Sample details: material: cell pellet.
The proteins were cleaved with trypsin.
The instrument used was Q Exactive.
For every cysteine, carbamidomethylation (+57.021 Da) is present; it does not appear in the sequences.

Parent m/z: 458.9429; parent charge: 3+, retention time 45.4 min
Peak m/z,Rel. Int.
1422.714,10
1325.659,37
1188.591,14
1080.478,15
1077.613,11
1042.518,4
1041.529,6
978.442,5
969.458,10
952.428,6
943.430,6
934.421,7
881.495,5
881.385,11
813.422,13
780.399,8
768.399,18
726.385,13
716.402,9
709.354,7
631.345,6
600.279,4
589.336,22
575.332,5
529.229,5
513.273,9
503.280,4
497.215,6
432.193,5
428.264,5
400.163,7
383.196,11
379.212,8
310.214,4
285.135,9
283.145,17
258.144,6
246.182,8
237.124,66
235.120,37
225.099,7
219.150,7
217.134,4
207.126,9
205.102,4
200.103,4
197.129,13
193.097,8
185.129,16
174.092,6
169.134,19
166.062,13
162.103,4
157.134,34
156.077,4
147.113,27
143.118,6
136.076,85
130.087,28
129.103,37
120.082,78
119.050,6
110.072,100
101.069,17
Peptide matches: {"ALLPVLHQINEK": "almost certain, 99%"}
Modified residues: none | Chemical formula: C63H107N17O17 | Calculated monoisotopic mass: 1373.8031 Da | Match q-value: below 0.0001 | Stretches of unproven order: A1-L2, P4-V5, I9-E11
Interpreted peaks: 110.072 [imm. H]; 129.103 [y1-18]; 130.087 [y1-17]; 147.113 [y1]; 157.134 [a2]; 185.129 [b2]; 258.144 [y2-18]; 310.214 [LPV internal]; 379.212 [LHQ internal]; 428.264 [b8-17^2]; 503.280 [y4]; 575.332 [PVLHQ internal]; 631.345 [y5]; 768.399 [y6]; 881.495 [y7]; 1077.613 [y9]